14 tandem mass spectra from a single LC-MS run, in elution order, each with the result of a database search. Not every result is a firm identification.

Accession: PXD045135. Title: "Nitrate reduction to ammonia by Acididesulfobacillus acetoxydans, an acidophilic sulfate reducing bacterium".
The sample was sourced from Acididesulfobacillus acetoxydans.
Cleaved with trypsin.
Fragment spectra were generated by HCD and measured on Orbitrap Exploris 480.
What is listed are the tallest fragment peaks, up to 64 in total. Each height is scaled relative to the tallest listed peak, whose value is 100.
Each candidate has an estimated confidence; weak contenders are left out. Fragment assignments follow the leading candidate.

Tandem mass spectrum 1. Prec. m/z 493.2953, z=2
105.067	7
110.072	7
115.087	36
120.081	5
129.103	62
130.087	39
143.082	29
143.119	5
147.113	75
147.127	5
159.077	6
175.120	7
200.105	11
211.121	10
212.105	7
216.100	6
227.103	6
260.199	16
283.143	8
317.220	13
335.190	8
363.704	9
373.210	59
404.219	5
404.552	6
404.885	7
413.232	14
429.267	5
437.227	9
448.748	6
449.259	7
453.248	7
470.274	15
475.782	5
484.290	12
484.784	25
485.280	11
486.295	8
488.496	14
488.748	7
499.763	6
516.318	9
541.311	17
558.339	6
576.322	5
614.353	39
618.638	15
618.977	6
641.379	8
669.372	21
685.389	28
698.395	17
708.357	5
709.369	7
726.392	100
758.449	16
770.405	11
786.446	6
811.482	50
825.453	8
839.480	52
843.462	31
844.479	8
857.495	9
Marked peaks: 147.113 [y1 +K], 260.199 [y2 +L], 317.220 [y3 +G], 516.318 [y5 +AQ], 758.449 [y7 +LE], 470.274 [b4], 541.311 [b5 +A], 669.372 [b6 +Q], 335.190 [b6²⁺], 726.392 [b7 +G], 363.704 [b7²⁺], 839.480 [b8 +L], 129.103 [y1-H2O], 130.087 [y1-NH3], 449.259 [y8-NH3²⁺], 211.121 [b2-NH3], 453.248 [b4-NH3], 709.369 [b7-NH3], 641.379 [a6], 698.395 [a7], 811.482 [a8], 484.290 [precursor-H2O²⁺], 484.784 [precursor-NH3²⁺], 200.105 [AQ internal]
Shortlist:
1) ARLEAQGLK: 0.99

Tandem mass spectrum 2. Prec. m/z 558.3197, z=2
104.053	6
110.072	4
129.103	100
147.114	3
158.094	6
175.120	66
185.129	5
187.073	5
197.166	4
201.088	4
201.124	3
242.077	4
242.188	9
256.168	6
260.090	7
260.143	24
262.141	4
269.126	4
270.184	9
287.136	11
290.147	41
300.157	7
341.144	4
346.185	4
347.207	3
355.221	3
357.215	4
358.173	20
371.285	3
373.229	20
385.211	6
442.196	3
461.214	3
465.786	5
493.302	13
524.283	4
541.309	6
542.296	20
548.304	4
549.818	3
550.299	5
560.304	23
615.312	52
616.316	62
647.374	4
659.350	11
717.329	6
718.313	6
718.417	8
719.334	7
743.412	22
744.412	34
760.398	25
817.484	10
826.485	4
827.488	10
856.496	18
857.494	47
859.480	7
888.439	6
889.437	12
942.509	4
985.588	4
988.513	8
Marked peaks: 175.120 [y1 +R], 290.147 [y2 +D], 615.312 [y5 +PLD], 743.412 [y6 +K], 856.496 [y7 +I], 260.143 [b2 +MK], 373.229 [b3 +I], 826.485 [b7], 158.094 [y1-NH3], 355.221 [b3-H2O], 104.053 [Imm-M]
Shortlist:
1) MKIKPLDDR: 0.99

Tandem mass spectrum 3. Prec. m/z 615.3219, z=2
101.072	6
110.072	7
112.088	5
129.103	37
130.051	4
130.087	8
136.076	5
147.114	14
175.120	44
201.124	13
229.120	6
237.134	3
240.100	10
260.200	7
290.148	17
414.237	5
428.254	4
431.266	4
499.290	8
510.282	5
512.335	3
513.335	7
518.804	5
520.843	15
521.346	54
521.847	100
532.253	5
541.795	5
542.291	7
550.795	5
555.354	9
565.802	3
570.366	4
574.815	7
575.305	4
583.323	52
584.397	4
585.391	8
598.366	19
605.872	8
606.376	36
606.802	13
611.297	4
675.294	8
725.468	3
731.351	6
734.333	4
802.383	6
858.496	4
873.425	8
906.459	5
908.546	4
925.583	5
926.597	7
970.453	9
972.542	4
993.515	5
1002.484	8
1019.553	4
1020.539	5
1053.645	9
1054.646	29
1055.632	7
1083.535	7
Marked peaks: 147.114 [y1 +K], 260.200 [y2 +L], 555.354 [y5 +PPT], 858.496 [y7 +M(ox)R], 972.542 [y8 +N], 550.795 [y9²⁺ +Q], 130.051 [b1 +(ac)-S], 675.294 [b5], 970.453 [b8 +PPT], 1083.535 [b9 +L], 129.103 [y1-H2O], 130.087 [y1-NH3], 518.804 [y9-CH4SO²⁺], 541.795 [y9-H2O²⁺], 542.291 [y9-NH3²⁺], 240.100 [b2-H2O], 611.297 [b5-CH4SO], 583.323 [precursor-CH4SO²⁺], 606.802 [precursor-NH3²⁺], 101.072 [Imm-Q], 112.088 [Imm-R-NH3]
Shortlist:
1) (ac)-SQNM(ox)RPPTLK: 0.99

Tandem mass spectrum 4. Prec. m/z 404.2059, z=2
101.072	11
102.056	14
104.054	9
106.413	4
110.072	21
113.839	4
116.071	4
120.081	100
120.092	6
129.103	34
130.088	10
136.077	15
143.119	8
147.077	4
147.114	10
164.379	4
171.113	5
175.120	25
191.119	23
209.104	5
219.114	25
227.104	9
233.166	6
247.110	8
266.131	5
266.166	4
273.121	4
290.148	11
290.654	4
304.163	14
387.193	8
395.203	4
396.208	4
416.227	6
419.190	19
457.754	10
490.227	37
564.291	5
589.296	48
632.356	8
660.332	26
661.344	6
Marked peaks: 175.120 [y1 +R], 290.148 [y2 +D], 419.190 [y3 +E], 490.227 [y4 +A], 589.296 [y5 +V], 660.332 [y6 +A], 219.114 [b2 +FA], 273.121 [y2-NH3], 191.119 [a2], 395.203 [precursor-H2O²⁺], 143.119 [AV-CO internal], 171.113 [AV internal], 102.056 [Imm-E], 120.081 [Imm-F]
Shortlist:
1) FAVAEDR: 0.99

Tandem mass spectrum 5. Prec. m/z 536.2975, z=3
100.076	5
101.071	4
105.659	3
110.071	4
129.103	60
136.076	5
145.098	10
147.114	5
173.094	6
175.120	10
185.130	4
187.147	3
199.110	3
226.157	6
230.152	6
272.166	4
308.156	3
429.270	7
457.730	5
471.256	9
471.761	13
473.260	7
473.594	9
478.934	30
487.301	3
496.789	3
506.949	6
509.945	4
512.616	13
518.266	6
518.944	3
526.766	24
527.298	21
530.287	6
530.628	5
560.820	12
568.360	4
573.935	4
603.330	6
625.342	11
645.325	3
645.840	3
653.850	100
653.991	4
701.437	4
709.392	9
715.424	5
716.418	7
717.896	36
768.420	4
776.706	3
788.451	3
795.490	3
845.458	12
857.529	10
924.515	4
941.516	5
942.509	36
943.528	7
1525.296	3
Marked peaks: 175.120 [y1 +R], 496.789 [y8²⁺], 560.820 [y9²⁺ +Q], 625.342 [y10²⁺ +E], 653.850 [y11²⁺ +G], 717.896 [y12²⁺ +K], 478.934 [y12³⁺], 768.420 [y13²⁺ +T], 512.616 [y13³⁺], 173.094 [b2 +AT], 308.156 [b6²⁺], 645.325 [y11-NH3²⁺], 709.392 [y12-NH3²⁺], 145.098 [a2], 530.287 [precursor-H2O³⁺], 530.628 [precursor-NH3³⁺], 101.071 [Imm-Q]
Shortlist:
1) ATKGEQTFTQAIRR: 0.99

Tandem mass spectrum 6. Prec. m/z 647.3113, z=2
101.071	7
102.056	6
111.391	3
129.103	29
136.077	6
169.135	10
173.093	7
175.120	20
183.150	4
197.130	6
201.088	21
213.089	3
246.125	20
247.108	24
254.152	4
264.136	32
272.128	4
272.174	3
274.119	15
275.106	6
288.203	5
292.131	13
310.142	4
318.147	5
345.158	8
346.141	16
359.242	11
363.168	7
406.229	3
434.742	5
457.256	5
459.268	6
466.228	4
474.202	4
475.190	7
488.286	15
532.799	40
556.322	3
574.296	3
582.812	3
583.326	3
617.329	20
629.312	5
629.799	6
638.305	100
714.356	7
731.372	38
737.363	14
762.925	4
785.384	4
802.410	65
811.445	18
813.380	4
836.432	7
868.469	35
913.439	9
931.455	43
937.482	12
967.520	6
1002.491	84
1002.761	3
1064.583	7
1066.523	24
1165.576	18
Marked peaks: 175.120 [y1 +R], 288.203 [y2 +I], 359.242 [y3 +A], 488.286 [y4 +E], 617.329 [y5 +E], 731.372 [y6 +N], 802.410 [y7 +A], 931.455 [y8 +E], 466.228 [y8²⁺], 1002.491 [y9 +A], 292.131 [b2 +QY], 363.168 [b3 +A], 785.384 [y7-NH3], 913.439 [y8-H2O], 274.119 [b2-H2O], 275.106 [b2-NH3], 345.158 [b3-H2O], 346.141 [b3-NH3], 474.202 [b4-H2O], 475.190 [b4-NH3], 101.071 [a1], 264.136 [a2], 638.305 [precursor-H2O²⁺], 173.093 [AE-CO internal], 201.088 [AE internal], 272.128 [AEA internal], 102.056 [Imm-E], 136.077 [Imm-Y]
Shortlist:
1) QYAEANEEAIR: 0.99
Likely also present: KVETVYDNVAR (2+, m/z 647.35): 459.268 [y4], 574.296 [y5], 737.363 [y6], 836.432 [y7], 937.482 [y8], 1066.523 [y9]

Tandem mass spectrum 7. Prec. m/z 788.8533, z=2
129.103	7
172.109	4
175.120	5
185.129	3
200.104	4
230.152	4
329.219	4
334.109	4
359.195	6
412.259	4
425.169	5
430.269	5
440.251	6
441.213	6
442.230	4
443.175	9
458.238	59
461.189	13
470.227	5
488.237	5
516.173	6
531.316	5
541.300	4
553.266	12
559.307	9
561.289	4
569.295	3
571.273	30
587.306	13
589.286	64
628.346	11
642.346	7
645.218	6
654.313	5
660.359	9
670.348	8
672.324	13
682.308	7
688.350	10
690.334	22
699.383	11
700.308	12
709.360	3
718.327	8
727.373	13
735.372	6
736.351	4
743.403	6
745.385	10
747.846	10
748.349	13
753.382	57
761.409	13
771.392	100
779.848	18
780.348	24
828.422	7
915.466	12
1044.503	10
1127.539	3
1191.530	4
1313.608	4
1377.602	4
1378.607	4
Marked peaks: 175.120 [y1 +R], 458.238 [y4 +PGE], 628.346 [y6 +GI], 699.383 [y7 +A], 828.422 [y8 +E], 915.466 [y9 +S], 1044.503 [y10 +E], 1191.530 [y11 +M(ox)], 1377.602 [y13 +GE], 200.104 [b2 +QA], 441.213 [y4-NH3], 1127.539 [y11-CH4SO], 1313.608 [y13-CH4SO], 645.218 [b6-NH3], 172.109 [a2], 779.848 [precursor-H2O²⁺], 780.348 [precursor-NH3²⁺], 334.109 [GEM(ox) internal], 1378.607 [y13 M+1]
Shortlist:
1) QAGEM(ox)ESEAGIPGER: 0.99

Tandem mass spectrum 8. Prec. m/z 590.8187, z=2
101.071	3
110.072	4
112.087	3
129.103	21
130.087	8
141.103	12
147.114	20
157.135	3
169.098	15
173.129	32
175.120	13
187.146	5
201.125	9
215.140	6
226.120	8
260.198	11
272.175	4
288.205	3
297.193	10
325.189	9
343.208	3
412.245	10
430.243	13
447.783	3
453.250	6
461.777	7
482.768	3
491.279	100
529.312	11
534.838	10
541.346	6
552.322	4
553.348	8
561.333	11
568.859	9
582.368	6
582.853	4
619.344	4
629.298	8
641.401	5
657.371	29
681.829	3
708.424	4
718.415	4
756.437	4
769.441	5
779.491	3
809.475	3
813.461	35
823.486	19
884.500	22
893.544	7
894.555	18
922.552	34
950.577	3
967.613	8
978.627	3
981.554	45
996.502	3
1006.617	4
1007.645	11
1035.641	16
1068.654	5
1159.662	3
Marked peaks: 147.114 [y1 +K], 619.344 [y6], 718.415 [y7 +V], 996.502 [y9 +DY], 129.103 [y1-H2O], 130.087 [y1-NH3], 157.135 [a2], 101.071 [Imm-Q]
Shortlist:
1) LADYVGQSTVK: 0.90
Likely also present: TVPAGVQVSAPR (2+, m/z 591.34): 175.120 [y1], 201.125 [b2], 343.208 [y3], 430.243 [y4], 529.312 [y5], 657.371 [y6], 756.437 [y7], 813.461 [y8], 884.500 [y9], 981.554 [y10]

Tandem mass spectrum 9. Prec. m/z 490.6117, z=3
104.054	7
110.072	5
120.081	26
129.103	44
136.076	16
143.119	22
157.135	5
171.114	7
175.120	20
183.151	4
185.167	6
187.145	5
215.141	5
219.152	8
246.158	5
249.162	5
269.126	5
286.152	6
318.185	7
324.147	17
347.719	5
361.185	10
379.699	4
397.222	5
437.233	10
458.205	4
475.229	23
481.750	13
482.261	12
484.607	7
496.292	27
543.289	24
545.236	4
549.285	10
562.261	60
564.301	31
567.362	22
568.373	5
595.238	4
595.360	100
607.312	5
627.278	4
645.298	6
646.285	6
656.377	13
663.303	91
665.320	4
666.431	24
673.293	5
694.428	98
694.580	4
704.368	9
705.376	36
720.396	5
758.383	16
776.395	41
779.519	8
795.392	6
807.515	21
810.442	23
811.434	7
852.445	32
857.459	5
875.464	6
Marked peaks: 175.120 [y1 +R], 361.185 [y3 +GE], 475.229 [y4 +N], 562.261 [y5 +S], 663.303 [y6 +T], 776.395 [y7 +L], 875.464 [y8 +V], 286.152 [b2 +ER], 496.292 [b4 +PL], 595.360 [b5 +V], 694.428 [b6 +V], 347.719 [b6²⁺], 807.515 [b7 +L], 458.205 [y4-NH3], 545.236 [y5-NH3], 645.298 [y6-H2O], 646.285 [y6-NH3], 758.383 [y7-H2O], 379.699 [y7-H2O²⁺], 857.459 [y8-H2O], 269.126 [b2-NH3], 567.362 [a5], 666.431 [a6], 779.519 [a7], 484.607 [precursor-H2O³⁺], 187.145 [LT-CO internal], 215.141 [LT internal]
Shortlist:
1) ERPLVVLTSNGER: 0.98

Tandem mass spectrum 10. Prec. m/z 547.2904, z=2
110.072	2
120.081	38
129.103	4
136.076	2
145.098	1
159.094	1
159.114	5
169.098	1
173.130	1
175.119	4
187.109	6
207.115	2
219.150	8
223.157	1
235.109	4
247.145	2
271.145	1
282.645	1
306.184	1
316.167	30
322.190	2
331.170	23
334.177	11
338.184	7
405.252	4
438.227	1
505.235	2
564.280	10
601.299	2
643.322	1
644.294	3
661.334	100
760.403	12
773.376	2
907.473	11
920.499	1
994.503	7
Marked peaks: 175.119 [y1 +R], 338.184 [y2 +Y], 564.280 [y4 +PE], 282.645 [y4²⁺], 661.334 [y5 +P], 331.170 [y5²⁺], 760.403 [y6 +V], 907.473 [y7 +F], 994.503 [y8 +S], 187.109 [b2 +VS], 334.177 [b3 +F], 643.322 [y5-H2O], 169.098 [b2-H2O], 316.167 [b3-H2O], 159.114 [a2], 306.184 [a3], 207.115 [SF-CO internal], 219.150 [FV-CO internal], 235.109 [SF internal], 247.145 [FV internal], 120.081 [Imm-F], 136.076 [Imm-Y]
Shortlist:
1) VSFVPPEYR: 0.99

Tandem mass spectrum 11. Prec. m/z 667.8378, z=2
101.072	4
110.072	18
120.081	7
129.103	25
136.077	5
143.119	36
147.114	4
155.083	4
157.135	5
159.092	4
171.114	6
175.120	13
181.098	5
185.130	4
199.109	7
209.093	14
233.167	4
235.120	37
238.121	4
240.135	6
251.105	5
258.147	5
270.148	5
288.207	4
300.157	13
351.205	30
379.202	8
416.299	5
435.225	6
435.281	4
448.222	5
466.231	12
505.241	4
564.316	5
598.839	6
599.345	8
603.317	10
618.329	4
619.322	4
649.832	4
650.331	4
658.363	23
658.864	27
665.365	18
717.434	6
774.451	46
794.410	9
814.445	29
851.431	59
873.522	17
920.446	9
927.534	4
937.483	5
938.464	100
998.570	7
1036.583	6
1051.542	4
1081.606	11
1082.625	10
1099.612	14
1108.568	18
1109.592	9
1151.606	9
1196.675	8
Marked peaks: 175.120 [y1 +R], 288.207 [y2 +L], 564.316 [y4 +EF], 665.365 [y5 +T], 794.410 [y6 +E], 851.431 [y7 +G], 938.464 [y8 +S], 1051.542 [y9 +L], 1108.568 [y10 +G], 603.317 [y11²⁺ +P], 920.446 [y8-H2O], 209.093 [b2-H2O], 379.202 [b4-H2O], 466.231 [b5-H2O], 199.109 [a2], 240.135 [GLS-H2O internal], 258.147 [GLS internal], 120.081 [Imm-F]
Shortlist:
1) EPGLSGETEFLR: 0.99
Likely also present: LADYVGSTAGLIR (2+, m/z 668.37): 185.130 [b2], 300.157 [b3], 717.434 [y7], 774.451 [y8], 873.522 [y9], 1036.583 [y10], 1151.606 [y11]

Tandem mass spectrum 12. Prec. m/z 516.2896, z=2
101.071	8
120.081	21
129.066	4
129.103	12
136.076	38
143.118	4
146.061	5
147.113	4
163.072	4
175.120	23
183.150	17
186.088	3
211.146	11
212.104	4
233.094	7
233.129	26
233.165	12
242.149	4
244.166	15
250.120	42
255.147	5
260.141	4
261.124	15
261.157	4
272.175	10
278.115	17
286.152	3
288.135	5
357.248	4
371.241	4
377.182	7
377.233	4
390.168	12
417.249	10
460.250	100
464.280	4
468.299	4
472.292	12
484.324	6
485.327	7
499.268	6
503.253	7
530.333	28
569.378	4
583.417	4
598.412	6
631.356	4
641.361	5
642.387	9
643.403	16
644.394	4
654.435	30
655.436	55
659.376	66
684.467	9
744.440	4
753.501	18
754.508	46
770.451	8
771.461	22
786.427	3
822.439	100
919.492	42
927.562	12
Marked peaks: 175.120 [y1 +R], 272.175 [y2 +P], 371.241 [y3 +V], 468.299 [y4 +P], 631.356 [y5 +Y], 744.440 [y6 +I], 288.135 [b2 +TW], 255.147 [y2-NH3], 260.141 [a2], 136.076 [Imm-Y]
Shortlist:
1) TWIYPVPR: 0.90
Likely also present: NYVGLLVPR (2+, m/z 515.81): 278.115 [b2], 377.182 [b3], 484.324 [y4], 654.435 [y6], 753.501 [y7]

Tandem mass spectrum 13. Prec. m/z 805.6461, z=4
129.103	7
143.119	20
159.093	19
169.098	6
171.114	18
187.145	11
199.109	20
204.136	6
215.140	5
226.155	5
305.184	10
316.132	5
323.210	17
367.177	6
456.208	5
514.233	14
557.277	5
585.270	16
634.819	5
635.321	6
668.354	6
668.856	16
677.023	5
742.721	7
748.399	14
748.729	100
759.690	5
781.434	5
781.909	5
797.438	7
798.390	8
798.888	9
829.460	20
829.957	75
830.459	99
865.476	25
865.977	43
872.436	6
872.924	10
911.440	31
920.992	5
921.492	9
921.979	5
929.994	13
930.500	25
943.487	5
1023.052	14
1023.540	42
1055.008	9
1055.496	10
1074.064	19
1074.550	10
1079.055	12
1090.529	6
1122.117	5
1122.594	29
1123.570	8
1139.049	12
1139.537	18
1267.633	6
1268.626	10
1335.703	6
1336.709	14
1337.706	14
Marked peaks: 798.390 [y12²⁺], 911.440 [y14²⁺ +PE], 1055.008 [y17²⁺ +SAE], 1090.529 [y18²⁺ +A], 1139.049 [y19²⁺ +P], 759.690 [y19³⁺], 215.140 [b2 +LT], 943.487 [b9], 668.354 [b7-H2O], 187.145 [a2], 159.093 [Imm-W], 798.888 [y12²⁺ M+1]
Shortlist:
1) LTSAAELAWPASAEPEPYEFDREIYAHR: 0.60

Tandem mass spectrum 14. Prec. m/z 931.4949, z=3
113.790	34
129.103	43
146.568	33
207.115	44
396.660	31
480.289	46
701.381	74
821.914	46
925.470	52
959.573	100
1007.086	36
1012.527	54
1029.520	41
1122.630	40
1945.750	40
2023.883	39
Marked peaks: 959.573 [y8], 480.289 [y8²⁺], 1122.630 [y9 +Y], 1029.520 [b8]
Shortlist:
1) SDWELERLKEAAEIYPQLLVYAR: 0.60